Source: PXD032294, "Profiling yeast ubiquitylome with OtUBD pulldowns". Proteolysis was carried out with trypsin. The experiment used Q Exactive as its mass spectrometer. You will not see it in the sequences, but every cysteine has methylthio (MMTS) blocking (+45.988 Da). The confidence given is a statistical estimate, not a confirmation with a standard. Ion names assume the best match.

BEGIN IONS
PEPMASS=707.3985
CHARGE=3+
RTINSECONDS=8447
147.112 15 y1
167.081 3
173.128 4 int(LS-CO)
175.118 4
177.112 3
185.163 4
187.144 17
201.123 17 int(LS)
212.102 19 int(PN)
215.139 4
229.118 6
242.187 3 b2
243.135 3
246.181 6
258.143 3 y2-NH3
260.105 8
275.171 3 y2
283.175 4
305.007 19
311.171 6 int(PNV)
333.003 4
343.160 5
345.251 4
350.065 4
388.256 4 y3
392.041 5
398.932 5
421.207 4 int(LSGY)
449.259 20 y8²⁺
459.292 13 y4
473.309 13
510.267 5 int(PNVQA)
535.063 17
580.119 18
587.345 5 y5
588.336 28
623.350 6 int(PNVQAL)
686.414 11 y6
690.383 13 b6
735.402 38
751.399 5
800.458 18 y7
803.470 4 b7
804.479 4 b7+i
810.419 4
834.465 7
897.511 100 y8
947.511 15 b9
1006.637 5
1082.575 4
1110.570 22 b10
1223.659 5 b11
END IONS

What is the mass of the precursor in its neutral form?
2119.174 Da, obtained as 3 × (m/z − 1.00728).

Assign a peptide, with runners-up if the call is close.
IKYDAVLSGYLPNVQALQK (0.99)

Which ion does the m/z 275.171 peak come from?
Identity of m/z 275.171: y2 - the last 2 residues (QK), charge 1+.

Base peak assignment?
At m/z 897.511: y8, corresponding to the last 8 residues (PNVQALQK), charge 1+.

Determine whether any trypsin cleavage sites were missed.
Yes: after K2 (1 in all).

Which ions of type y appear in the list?
y1, y2, y3, y4, y5, y6, y7 and y8.